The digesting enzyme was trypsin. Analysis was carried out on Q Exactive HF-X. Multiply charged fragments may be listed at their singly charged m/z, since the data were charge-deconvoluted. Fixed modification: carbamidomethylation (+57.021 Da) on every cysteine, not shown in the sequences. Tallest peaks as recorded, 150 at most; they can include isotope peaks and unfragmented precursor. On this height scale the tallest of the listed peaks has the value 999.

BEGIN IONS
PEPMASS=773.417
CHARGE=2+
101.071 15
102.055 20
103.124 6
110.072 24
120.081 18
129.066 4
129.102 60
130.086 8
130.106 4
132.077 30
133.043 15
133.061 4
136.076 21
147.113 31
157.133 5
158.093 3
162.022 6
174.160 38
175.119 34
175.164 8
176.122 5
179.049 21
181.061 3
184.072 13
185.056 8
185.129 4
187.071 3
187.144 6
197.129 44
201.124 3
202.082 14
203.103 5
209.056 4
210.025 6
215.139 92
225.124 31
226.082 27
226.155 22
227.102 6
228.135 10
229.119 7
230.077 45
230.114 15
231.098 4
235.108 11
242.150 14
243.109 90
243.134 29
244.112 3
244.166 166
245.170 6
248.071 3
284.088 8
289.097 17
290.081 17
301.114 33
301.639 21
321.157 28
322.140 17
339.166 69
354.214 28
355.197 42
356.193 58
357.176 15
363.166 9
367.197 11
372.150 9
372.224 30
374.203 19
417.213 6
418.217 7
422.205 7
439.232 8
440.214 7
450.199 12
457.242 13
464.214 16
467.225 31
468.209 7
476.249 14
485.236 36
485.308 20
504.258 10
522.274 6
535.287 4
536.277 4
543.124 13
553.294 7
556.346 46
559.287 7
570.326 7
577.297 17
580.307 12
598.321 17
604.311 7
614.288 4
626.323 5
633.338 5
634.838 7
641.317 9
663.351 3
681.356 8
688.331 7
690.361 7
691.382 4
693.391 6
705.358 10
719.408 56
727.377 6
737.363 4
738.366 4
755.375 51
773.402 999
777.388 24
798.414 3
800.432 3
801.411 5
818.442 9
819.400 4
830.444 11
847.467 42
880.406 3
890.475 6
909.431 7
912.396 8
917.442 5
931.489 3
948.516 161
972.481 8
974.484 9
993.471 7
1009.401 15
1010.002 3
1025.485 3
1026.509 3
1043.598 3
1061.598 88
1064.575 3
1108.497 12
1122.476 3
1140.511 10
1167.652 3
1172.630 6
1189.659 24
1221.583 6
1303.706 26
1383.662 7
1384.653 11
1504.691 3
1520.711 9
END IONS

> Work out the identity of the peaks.
101.071: immonium Q, 102.055: a1+, 129.102: y1-H2O+, 130.086: y1-NH3+, 130.106: y1-H2O+ iso1, 136.076: immonium Y, 147.113: y1+, 157.133: internal AL-CO, 185.129: internal AL, 215.139: a2+, 225.124: b2-H2O+, 226.155: y2-H2O+, 228.135: internal IN, 230.114: internal TQ, 235.108: internal YA, 242.150: internal QL, 243.109: internal NQ, 243.134: b2+, 244.112: internal NQ iso1, 244.166: y2+, 245.170: y2+ iso1, 339.166: b3-H2O+, 354.214: y3-H2O+, 355.197: y3-NH3+, 356.193: internal INQ, 357.176: b3+, 363.166: internal QYA, 372.224: y3+, 457.242: a4+, 464.214: internal TQYA, 467.225: b4-H2O+, 468.209: b4-NH3+, 476.249: internal QYAL, 485.236: b4+, 485.308: y4+, 556.346: y5+, 570.326: a5+, 580.307: b5-H2O+, 598.321: b5+, 681.356: b6-H2O+, 719.408: y6+, 830.444: y7-NH3+, 847.467: y7+, 931.489: y8-NH3+, 948.516: y8+, 972.481: b8-H2O+, 1043.598: y9-H2O+, 1061.598: y9+, 1172.630: y10-NH3+, 1189.659: y10+, 1303.706: y11+

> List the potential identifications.
EINQLTQYALQPK
Confidence in the match: 99%